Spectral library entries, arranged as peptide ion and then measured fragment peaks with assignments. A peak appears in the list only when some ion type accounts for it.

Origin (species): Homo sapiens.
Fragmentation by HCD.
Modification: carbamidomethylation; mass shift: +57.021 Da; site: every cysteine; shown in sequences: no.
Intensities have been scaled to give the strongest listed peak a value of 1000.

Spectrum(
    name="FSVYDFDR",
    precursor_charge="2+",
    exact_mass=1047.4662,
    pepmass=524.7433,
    mz_values=np.array([120.081,136.076,158.092,159.113,175.119,187.108,207.113,217.097,235.108,235.144,263.140,273.119,279.097,290.146,316.166,334.175,358.156,378.167,407.692,420.186,437.215,535.215,552.242,698.280,715.305,797.347,814.372,883.395,901.405]),
    intensity_values=np.array([777,72,17,74,214,29,399,157,288,92,26,28,23,14,164,16,18,14,16,24,334,20,406,37,1000,15,621,52,515]),
    ann=["imm F","imm Y","y1-NH3+","internal-SV-CO","y1+","internal-SV","a2+","b2-H2O+","b2+","internal-VY-CO","internal-VY","y2-NH3+","internal-YD","y2+","b3-H2O+","b3+","y5++","internal-VYD","y6++","y3-NH3+","y3+","y4-NH3+","y4+","y5-NH3+","y5+","y6-NH3+","y6+","y7-H2O+","y7+"]
)
Estimated confidence: 0.99